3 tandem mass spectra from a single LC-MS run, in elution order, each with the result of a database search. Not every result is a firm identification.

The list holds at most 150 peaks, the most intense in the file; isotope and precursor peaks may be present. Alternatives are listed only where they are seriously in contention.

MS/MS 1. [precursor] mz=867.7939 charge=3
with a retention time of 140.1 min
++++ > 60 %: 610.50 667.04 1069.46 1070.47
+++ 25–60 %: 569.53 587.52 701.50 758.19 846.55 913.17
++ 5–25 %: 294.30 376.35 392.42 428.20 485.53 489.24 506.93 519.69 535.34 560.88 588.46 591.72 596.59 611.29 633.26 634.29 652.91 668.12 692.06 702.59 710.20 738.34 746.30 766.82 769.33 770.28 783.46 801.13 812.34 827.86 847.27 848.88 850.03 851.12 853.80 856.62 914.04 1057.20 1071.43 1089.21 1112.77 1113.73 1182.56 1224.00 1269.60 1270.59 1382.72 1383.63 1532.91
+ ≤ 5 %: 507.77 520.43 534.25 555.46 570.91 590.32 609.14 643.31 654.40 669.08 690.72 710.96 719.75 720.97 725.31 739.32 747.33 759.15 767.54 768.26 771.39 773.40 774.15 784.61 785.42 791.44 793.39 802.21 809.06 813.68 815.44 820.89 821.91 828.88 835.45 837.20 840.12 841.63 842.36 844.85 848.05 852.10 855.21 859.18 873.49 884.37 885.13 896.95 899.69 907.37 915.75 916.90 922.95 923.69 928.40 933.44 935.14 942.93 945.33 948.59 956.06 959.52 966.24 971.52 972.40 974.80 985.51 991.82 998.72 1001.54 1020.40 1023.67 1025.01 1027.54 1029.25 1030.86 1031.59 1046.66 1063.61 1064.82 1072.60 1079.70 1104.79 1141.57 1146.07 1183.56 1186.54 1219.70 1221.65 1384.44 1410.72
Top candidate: (+229.16)-K(+229.16)PVADC(+47.98)VISIPSFFTDAER [fairly confident]
Mods: a TMT 6/10/11-plex tag on the N-terminus, a TMT 6/10/11-plex tag on K1 and trioxidation on C6 | Calculated mass: 2600.3562 Da
Fragment annotation: b1++ = 294.30, b3++ = 392.42, b5++ = 485.53, y9++ = 535.34, b6++ = 560.88, b1+ = 587.52, b1+ iso1 = 588.46, b7++ = 610.50, b8++ = 667.04, b9-H2O++ = 701.50, b9++ = 710.20, y6+ = 738.34, y6+ iso1 = 739.32, b10-H2O++ = 758.19, b10++ = 766.82, b3+ = 783.46, y8+ = 972.40, y9+ = 1069.46, y9+ iso1 = 1070.47, y10+ = 1182.56, y10+ iso1 = 1183.56, b7+ = 1219.70, y11+ = 1269.60, y11+ iso1 = 1270.59, y12+ = 1382.72, y12+ iso1 = 1383.63, b10+ = 1532.91

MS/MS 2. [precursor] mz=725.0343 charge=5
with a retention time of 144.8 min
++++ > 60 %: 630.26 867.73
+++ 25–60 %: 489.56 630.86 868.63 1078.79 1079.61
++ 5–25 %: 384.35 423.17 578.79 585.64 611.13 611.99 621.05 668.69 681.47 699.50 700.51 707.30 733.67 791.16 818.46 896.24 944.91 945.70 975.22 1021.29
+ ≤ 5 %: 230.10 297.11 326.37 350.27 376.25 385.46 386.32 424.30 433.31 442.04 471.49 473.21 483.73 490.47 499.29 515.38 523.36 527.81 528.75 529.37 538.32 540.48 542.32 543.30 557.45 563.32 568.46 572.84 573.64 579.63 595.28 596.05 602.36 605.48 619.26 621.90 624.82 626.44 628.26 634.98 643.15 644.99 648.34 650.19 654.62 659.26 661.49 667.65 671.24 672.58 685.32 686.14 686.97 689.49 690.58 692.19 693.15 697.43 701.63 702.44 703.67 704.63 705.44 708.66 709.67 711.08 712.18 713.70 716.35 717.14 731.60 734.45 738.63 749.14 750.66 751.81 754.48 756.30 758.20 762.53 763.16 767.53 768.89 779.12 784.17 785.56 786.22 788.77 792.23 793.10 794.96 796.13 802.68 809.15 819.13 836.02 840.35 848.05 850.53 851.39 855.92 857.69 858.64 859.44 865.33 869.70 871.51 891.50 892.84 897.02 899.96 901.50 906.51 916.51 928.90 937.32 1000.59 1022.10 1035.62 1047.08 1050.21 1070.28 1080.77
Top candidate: no peptide assigned

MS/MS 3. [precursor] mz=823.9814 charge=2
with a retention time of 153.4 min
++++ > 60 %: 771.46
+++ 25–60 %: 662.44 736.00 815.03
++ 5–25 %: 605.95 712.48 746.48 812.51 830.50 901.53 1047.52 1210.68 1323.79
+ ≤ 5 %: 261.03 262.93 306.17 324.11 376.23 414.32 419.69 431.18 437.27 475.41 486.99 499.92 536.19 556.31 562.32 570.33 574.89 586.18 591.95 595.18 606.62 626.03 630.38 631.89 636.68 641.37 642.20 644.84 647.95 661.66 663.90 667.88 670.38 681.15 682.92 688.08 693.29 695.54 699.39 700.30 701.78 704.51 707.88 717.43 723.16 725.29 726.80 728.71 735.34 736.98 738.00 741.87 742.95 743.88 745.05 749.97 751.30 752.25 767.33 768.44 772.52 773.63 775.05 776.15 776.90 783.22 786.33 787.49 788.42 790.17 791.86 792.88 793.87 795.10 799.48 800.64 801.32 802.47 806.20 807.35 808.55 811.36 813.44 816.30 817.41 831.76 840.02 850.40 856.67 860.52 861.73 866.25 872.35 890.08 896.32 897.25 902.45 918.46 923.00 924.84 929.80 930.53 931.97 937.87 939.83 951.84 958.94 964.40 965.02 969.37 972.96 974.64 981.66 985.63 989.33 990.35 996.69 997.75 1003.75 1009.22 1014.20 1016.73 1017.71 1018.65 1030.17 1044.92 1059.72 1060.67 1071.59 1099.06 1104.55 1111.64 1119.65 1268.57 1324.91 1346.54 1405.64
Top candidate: (+229.16)-ALESSIAPIVIFAS [fairly confident]
Mods: a TMT 6/10/11-plex tag on the N-terminus | Calculated mass: 1645.9494 Da | Peptide ends: one end was not made by the enzyme
Fragment annotation: y3+ = 324.11, y4+ = 437.27, b5+ = 717.43, y7+ = 746.48, b6-H2O+ = 812.51, b6-H2O+ iso1 = 813.44, p-H2O++ = 815.03, b6+ = 830.50, b7+ = 901.53, b7+ iso1 = 902.45, b9+ = 1111.64, b10+ = 1210.68, b11+ = 1323.79, b11+ iso1 = 1324.91

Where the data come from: Source species: Homo sapiens. Conditions of this sample: fraction: 18. Protease for the digest: trypsin. The spectra come from Orbitrap Fusion Lumos, and fragmentation was by CID. Expect fragment mass errors of up to 0.5 m/z.